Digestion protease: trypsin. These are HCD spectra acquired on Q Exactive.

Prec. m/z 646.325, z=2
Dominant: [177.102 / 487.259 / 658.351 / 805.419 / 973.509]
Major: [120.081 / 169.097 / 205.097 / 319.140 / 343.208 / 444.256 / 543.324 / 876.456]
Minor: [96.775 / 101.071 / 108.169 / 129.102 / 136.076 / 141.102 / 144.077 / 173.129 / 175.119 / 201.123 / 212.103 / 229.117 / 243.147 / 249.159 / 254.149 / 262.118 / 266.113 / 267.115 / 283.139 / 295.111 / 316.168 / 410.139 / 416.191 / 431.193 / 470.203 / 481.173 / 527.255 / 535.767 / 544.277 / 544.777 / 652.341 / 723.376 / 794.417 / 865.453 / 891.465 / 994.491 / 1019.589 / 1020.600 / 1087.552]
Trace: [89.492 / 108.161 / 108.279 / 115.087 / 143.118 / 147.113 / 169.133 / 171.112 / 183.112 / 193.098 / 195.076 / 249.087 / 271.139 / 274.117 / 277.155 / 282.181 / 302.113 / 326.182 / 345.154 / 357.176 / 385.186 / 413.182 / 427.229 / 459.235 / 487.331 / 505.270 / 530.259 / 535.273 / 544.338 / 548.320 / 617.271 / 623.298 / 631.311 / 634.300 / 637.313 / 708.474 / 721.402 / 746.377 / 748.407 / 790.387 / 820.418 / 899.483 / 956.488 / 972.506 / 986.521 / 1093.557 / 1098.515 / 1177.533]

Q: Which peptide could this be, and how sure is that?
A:
1. GFNPAFDVTPAR [confident, 99%]

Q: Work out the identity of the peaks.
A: 120.081 is immonium F, 141.102 is PA-CO internal, 169.097 is PA internal, 173.129 is VT-CO internal, 175.119 is y1, 177.102 is a2, 183.112 is VT-H2O internal, 201.123 is VT internal, 205.097 is b2, 212.103 is NP internal, 262.118 is FN internal, 283.139 is NPA internal, 302.113 is b3-NH3, 319.140 is b3, 326.182 is y3-NH3, 343.208 is y3, 416.191 is b4, 427.229 is y4-NH3, 431.193 is PAFD internal, 444.256 is y4, 470.203 is b5-NH3, 487.259 is y9^2, 530.259 is PAFDV internal, 535.273 is y10-H2O^2, 535.767 is y10-NH3^2, 543.324 is y5, 544.277 is y10^2, 544.777 is y10^2 13C, 617.271 is b6-NH3, 631.311 is PAFDVT internal, 634.300 is b6, 637.313 is precursor-H2O^2, 658.351 is y6, 805.419 is y7, 876.456 is y8, 956.488 is y9-NH3, 973.509 is y9, 1087.552 is y10

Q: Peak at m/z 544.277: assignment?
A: Identity of m/z 544.277: y10^2 - the last 10 residues (NPAFDVTPAR), charge 2+.

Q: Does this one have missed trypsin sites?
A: There are none.

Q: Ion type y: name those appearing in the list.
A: y1, y3, y4, y5, y6, y7, y8, y9 and y10.